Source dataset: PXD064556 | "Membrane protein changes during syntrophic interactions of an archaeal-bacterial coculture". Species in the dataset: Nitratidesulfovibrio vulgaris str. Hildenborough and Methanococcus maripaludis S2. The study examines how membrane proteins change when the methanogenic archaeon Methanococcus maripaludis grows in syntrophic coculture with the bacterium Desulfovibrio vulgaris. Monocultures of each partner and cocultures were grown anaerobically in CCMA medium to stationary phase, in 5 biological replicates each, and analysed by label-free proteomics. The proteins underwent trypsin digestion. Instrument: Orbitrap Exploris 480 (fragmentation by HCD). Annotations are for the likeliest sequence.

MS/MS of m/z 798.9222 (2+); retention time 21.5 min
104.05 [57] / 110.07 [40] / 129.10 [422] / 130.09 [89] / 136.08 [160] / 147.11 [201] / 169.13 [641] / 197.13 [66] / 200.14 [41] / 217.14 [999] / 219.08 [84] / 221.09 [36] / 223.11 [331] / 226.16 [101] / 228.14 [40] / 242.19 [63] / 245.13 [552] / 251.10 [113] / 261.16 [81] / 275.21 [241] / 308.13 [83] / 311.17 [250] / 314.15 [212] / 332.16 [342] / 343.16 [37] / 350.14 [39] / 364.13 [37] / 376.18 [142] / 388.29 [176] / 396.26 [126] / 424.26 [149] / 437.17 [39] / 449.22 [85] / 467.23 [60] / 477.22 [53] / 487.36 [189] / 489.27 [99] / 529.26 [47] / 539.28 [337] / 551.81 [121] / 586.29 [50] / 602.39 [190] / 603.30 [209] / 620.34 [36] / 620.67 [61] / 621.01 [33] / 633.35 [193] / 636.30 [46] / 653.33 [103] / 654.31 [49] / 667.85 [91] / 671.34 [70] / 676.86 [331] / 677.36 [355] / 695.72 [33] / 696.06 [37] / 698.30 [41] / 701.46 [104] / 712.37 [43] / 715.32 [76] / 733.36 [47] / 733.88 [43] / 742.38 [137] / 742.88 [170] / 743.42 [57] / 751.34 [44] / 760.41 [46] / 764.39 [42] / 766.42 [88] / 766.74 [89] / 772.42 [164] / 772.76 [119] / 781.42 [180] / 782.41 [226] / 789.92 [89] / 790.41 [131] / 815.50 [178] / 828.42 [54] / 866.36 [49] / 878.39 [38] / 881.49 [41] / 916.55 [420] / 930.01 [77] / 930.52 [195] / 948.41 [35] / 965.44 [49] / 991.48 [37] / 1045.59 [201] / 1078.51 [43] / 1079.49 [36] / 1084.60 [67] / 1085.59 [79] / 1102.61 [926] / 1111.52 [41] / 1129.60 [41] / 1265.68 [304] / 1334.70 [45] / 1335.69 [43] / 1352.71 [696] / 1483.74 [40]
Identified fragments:
147.11 y_1+
275.21 y_2+
388.29 y_3+
487.36 y_4+
602.39 y_5+
701.46 y_6+
815.50 y_7+
916.55 y_8+
1045.59 y_9+
1102.61 y_10+
551.81 y_10++
1265.68 y_11+
633.35 y_11++
1352.71 y_12+
676.86 y_12++
1483.74 y_13+
742.38 y_13++
245.13 b_2+
332.16 b_3+
129.10 y_1-H2O+
130.09 y_1-NH3+
1084.60 y_10-H2O+
1085.59 y_10-NH3+
1334.70 y_12-H2O+
1335.69 y_12-NH3+
667.85 y_12-H2O++
314.15 b_3-H2O+
477.22 b_4-H2O+
217.14 a_2+
789.92 precursor-H2O++
790.41 precursor-NH3++
219.08 int(MS)
221.09 int(YG)
223.11 int(SY-CO)
242.19 int(IK)
251.10 int(SY)
308.13 int(SYG)
350.14 int(YGE)
437.17 int(SYGE)
104.05 immonium M
136.08 immonium Y
677.36 y_12++ isotope
742.88 y_13++ isotope
Best candidate: LMSYGETNVDVIKK
Match confidence: 50%
Alternative assignments: LMSYGETNVDVLKK (prob. 50%)
Leucine and isoleucine cannot be told apart here.